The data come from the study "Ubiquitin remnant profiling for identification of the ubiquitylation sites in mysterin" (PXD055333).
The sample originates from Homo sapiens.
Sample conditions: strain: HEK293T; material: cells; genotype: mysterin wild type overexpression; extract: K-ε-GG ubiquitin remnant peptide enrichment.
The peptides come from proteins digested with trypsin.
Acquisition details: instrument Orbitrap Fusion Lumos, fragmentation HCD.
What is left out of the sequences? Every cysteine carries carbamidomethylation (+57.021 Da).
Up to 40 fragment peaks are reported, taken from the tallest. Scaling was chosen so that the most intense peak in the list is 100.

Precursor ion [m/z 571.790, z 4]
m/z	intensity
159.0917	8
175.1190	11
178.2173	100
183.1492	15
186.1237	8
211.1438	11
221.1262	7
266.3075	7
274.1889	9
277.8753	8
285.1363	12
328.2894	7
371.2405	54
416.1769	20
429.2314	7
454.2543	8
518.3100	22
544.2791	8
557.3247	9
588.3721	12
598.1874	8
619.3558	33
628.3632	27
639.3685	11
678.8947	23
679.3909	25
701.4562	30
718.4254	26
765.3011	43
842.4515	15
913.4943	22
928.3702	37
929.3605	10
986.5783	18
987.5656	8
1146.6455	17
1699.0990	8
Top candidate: FHMYEGYPLWK[GG]VTFPVR, probability 0.99
PTMs: a diglycine remnant of ubiquitin on K11; Formula: C111H154N26O25S; Calculated mass: 2283.1299 Da; Cleavages seen: 11 of 16; From protein: Purine nucleoside phosphorylase (PNP, P00491); Stretches of unproven order: F1-H2, Y4-G6, P8-L9, W10-K11
Matched peaks: 159.0917 is imm(W) | 175.1190 is y1 | 183.1492 is int(PL-CO) | 186.1237 is y3++ | 211.1438 is int(PL) | 274.1889 is y2 | 285.1363 is b2 | 371.2405 is y3 | 416.1769 is b3 | 518.3100 is y4 | 619.3558 is y5 | 678.8947 is y10++ | 679.3909 is y10++ isotope | 718.4254 is y6 | 765.3011 is b6 | 928.3702 is b7 | 1146.6455 is y8